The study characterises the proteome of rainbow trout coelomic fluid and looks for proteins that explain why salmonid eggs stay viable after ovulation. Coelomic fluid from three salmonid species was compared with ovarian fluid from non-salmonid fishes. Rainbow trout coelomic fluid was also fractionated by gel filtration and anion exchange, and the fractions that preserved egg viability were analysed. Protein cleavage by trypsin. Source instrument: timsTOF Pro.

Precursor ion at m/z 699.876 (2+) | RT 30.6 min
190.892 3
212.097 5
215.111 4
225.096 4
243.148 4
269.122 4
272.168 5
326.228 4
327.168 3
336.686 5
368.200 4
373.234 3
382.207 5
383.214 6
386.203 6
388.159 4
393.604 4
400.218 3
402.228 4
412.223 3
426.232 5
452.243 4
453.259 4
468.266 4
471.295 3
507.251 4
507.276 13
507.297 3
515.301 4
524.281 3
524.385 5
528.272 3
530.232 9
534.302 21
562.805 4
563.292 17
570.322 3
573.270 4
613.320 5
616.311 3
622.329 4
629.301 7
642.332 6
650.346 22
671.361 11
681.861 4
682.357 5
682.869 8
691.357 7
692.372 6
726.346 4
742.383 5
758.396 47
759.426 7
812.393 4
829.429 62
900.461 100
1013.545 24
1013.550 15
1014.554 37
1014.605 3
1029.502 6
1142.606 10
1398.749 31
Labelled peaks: 225.10 -> internal SH; 272.17 -> y2; 386.20 -> b4; 388.16 -> internal SHY; 400.22 -> internal GTQL; 507.28 -> y9^2; 534.30 -> y4; 562.81 -> y10-17^2; 570.32 -> b6; 613.32 -> y11-17^2; 650.35 -> y12^2; 671.36 -> y5; 691.36 -> prec-17^2; 758.40 -> y6; 812.39 -> y7-17; 829.43 -> y7; 900.46 -> y8; 1013.55 -> y9; 1398.75 -> prec
Proposed peptide: VGTQLAASHYVPR
Estimated probability: 99%
Mods: none
Monoisotopic mass: 1397.7415 Da
Intensity explained: 58%
Cleavages seen: 8 of 12
Measured neutral mass: 1397.737 Da
Order not fixed by the main ion series: G2-Q4, Y10-V11, P12-R13